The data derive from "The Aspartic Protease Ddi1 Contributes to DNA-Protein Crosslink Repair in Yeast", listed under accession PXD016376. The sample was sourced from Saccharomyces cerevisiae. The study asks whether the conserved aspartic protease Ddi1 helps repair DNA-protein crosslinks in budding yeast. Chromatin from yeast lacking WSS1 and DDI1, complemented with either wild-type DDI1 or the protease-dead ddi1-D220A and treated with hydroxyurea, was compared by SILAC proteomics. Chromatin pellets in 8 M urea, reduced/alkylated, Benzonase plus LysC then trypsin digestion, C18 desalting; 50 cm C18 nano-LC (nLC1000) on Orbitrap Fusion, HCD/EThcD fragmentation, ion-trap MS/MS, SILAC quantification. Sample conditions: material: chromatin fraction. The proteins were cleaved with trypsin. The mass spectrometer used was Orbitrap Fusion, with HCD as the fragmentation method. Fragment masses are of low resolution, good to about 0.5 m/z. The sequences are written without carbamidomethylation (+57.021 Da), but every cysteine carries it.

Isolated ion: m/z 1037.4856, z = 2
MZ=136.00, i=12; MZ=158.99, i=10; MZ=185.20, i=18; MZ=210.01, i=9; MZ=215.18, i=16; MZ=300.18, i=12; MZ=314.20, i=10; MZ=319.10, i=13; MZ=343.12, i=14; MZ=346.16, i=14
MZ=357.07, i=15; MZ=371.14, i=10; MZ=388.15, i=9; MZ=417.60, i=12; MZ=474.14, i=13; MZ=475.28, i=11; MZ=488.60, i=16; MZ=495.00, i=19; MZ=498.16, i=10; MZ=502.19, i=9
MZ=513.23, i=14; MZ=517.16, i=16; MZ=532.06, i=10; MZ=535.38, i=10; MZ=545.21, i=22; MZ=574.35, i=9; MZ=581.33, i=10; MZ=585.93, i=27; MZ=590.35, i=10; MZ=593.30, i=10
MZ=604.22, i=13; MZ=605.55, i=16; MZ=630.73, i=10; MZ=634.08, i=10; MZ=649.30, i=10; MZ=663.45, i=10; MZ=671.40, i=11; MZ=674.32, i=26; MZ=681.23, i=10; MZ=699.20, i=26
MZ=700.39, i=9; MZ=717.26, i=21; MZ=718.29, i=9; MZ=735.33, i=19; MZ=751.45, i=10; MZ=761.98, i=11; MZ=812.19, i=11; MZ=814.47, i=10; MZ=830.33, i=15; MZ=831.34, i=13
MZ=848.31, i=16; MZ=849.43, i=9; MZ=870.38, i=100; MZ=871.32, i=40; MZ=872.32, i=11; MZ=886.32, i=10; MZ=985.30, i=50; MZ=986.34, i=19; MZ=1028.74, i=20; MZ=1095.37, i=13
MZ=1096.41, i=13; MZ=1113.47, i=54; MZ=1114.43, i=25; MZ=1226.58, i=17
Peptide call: ESTGCSIIIQDPVEGSSER(+10)
Confidence in the match: 99%
Chemical formula: C77[13C]6H138N20[15N]4O35S; Bond coverage: 9 of 18; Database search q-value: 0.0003; Source protein: PAB1-binding protein 2 (PBP2, P38151); Neutral mass: 2072.957 Da; Stretches of unproven order: E1-I7, P12-V13, G15-S17
Annotation: y1 at 185.20; b3-H2O at 300.18; y2 at 314.20; b4-H2O at 357.07; b5-H2O at 517.16; y5 at 545.21; b6-H2O at 604.22; y6 at 674.32; b7-H2O at 717.26; b7-H2O+i at 718.29; b7 at 735.33; b8-H2O at 830.33; b8 at 848.31; b8+i at 849.43; y8 at 870.38; y8+i at 871.32; y9 at 985.30; y9+i at 986.34; precursor-H2O(2+) at 1028.74; y10 at 1113.47; y10+i at 1114.43; y11 at 1226.58